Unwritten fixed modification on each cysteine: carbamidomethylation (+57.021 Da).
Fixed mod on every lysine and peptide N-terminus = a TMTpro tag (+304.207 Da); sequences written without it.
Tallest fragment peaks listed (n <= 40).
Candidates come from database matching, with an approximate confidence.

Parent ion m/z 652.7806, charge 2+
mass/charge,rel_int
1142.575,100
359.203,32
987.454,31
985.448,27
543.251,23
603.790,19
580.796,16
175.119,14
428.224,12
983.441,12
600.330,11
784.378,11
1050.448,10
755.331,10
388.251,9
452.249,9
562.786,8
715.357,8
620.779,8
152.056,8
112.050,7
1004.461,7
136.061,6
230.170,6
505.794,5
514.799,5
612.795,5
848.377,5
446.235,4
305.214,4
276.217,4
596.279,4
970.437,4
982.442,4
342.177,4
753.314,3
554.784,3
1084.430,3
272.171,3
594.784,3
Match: M(+15.99)PDDS(+79.97)PSR, probability 0.99
Modified residues: oxidation on M1 and phosphorylation on S5 | Monoisotopic mass: 1303.5440 Da | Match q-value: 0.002 | Protein match: DNA topoisomerase 2-binding protein 1 (Topbp1, Q6ZQF0) | Position in protein: 1181-1188 | Taxon: Mus musculus
Ions assigned: y3 at 359.203 | y5-H3PO4 at 543.251 | parent-H3PO4++ at 603.790 | y1 at 175.119 | y4-H3PO4 at 428.224 | b3-CH4SO at 600.330 | y7-H3PO4 at 755.331 | b1 at 452.249 | b4-CH4SO at 715.357 | parent-CH4SO++ at 620.779 | b5-H3PO4 at 848.377 | cleaved tag at 305.214 | y3-NH3 at 342.177

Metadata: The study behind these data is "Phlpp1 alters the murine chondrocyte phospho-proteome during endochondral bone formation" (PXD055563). The sample comes from Mus musculus. Conditions of this sample: material: chondrocytes; extract: phosphopeptide enriched (Fe-NTA); fraction: 08. The digesting enzyme was trypsin. The mass spectrometer used for acquisition was Orbitrap Fusion Lumos.